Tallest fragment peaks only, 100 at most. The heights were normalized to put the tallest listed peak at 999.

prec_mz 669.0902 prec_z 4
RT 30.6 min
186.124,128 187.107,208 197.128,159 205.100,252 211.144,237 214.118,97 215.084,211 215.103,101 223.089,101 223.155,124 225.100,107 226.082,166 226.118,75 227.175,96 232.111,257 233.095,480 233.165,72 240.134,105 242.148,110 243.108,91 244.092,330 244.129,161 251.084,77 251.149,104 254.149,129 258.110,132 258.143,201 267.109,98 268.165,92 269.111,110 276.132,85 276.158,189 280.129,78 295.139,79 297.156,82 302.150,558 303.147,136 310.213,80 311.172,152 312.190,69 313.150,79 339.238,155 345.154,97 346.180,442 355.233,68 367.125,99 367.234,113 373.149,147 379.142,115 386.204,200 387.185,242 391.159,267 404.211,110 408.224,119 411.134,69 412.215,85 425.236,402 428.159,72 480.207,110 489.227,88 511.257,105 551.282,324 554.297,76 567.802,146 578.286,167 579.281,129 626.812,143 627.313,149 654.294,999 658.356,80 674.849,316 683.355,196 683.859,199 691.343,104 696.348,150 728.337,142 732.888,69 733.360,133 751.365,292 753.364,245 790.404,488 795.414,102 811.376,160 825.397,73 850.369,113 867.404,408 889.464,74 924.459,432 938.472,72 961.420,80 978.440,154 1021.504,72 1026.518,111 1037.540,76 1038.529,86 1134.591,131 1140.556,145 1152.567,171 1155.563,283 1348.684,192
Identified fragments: 276.158 [y2 +EK] | 404.211 [y3 +Q] | 551.282 [y4 +F] | 654.294 [y5 +C] | 753.364 [y6 +V] | 867.404 [y7 +N] | 232.111 [b2 +CK] | 790.404 [b7] | 889.464 [b8 +V] | 1026.518 [b9 +H] | 1155.563 [b10 +E] | 578.286 [b10²⁺] | 626.812 [b11²⁺ +P] | 683.355 [b12²⁺ +L] | 732.888 [b13²⁺ +V] | 258.143 [y2-H2O] | 386.204 [y3-H2O] | 387.185 [y3-NH3] | 850.369 [y7-NH3] | 978.440 [y8-NH3] | 489.227 [y8-H2O²⁺] | 751.365 [y13-NH3²⁺] | 215.084 [b2-NH3] | 1348.684 [b12-NH3] | 674.849 [b12-NH3²⁺] | 310.213 [int(PLV)] | 311.172 [int(PVN)] | 379.142 [int(CFQ)] | 658.356 [int(PVNTFV)] | 627.313 [b11²⁺ 13C] | 683.859 [b12²⁺ 13C]
Peptide: CKPVNTFVHEPLVDVQNVCFQEK
Confidence in the match: almost certain
Modifications: none
Calculated mass: 2672.3091 Da
Matched intensity: 41%
Cleavages seen: 14 of 22
From protein: Ribonuclease pancreatic (RNASE1, P07998)
Position in protein: 68-90
Taxon: Homo sapiens
Measured neutral mass: 2672.332 Da

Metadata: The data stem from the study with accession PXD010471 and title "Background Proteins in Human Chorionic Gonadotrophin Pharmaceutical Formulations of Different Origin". Sample species: Homo sapiens. Formulations dissolved in 50 mM TEAB, reduced with DTT, alkylated with iodoacetamide, trypsin-digested overnight; LC-MS/MS on a Q Exactive. Proteolysis was carried out with trypsin. Instrument = Q Exactive; fragmentation = HCD.